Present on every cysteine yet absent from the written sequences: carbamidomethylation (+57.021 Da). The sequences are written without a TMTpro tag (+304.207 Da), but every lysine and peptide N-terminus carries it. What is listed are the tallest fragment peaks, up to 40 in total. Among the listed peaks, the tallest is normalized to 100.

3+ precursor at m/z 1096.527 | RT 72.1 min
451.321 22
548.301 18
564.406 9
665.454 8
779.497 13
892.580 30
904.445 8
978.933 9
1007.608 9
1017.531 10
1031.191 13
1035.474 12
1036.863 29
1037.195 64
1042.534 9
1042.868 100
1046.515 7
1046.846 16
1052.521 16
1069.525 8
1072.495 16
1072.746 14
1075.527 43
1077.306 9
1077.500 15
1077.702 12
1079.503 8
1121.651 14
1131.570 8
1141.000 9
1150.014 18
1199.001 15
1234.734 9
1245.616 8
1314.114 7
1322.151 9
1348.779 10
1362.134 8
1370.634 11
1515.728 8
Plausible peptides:
1) QDNNQLNNS(ph)M(ox)ENHNINDLNTLK - 0.99
Modifications: phosphorylation on S9 and oxidation on M10 | Molecular formula: C119[13C]14H218N37[15N]4O51PS | Theoretical neutral mass: 3286.5535 Da | Matched intensity: 29% | Cleavages seen: 14 of 21 | Organism: Plasmodium falciparum
Matched peaks: [(892.58, "y5"), (451.32, "y1"), (548.30, "b2"), (1121.65, "y7"), (779.50, "y4"), (1370.63, "y20 2+"), (1348.78, "y9"), (1017.53, "b6"), (564.41, "y2"), (1234.73, "y8"), (1007.61, "y6"), (1245.62, "b8"), (1362.13, "y20-NH3 2+"), (1131.57, "b7"), (904.45, "b5"), (665.45, "y3")]

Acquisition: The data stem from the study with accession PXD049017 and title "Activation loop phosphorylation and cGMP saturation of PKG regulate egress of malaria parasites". The sample was prepared from Plasmodium falciparum 3D7. The sample: strain: 3D7; material: schizonts; treatment: compound 2 for 2 h then washout for 15 min; extract: phosphopeptides (SMOAC TiO2 and Fe-NTA), high pH reversed-phase fraction; tmt mix: PKG-GFP control, pkg T695A and pkg T695E lines (rapamycin treated), 3 biological x 2 technical replicates; fraction: 4. Peptides were generated by digestion with trypsin. Instrument: Orbitrap Eclipse (fragmentation by CID).